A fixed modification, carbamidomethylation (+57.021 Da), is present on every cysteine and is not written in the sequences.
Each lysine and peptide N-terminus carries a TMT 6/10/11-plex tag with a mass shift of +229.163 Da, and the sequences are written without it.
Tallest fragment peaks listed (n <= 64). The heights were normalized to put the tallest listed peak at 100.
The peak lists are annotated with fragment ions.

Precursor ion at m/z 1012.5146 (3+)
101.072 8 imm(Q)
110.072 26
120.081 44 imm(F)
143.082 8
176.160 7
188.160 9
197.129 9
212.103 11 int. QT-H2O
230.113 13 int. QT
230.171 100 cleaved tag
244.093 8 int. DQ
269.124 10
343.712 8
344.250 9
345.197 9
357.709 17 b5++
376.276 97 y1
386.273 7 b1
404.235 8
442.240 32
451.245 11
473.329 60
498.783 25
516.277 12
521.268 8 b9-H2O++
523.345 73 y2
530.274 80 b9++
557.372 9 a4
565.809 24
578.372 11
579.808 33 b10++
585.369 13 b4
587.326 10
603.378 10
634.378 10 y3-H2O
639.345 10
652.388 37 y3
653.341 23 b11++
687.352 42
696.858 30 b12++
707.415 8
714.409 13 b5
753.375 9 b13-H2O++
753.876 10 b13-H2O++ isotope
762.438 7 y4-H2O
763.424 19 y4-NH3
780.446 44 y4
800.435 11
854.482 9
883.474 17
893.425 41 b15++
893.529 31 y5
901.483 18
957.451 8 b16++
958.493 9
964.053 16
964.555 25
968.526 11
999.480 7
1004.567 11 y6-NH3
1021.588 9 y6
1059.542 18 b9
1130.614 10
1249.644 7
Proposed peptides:
- RAGAEGSSNVFSMFDQTQIQEFK, probability 99%
Molecular formula: C127[13C]8H209N33[15N]2O42S; Calculated mass: 3034.5224 Da; Share of listed intensity explained: 63%; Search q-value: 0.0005; Protein match: Myosin regulatory light chain 11 (Myl11, P97457); Taxon: Mus musculus; Measured neutral mass: 3034.522 Da

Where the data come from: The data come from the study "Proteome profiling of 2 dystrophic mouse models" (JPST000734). The sample analysed here came from Mus musculus. The sample: strain: C57BL/6 background; material: tibialis anterior muscle; health: mixed: healthy and Duchenne muscular dystrophy models; multiplexed genotypes: wild type, mdx, mdx52 (3 mice each); fraction: IEF fraction 45. The peptides result from digestion with trypsin. MS instrument: Q Exactive | fragmentation: HCD.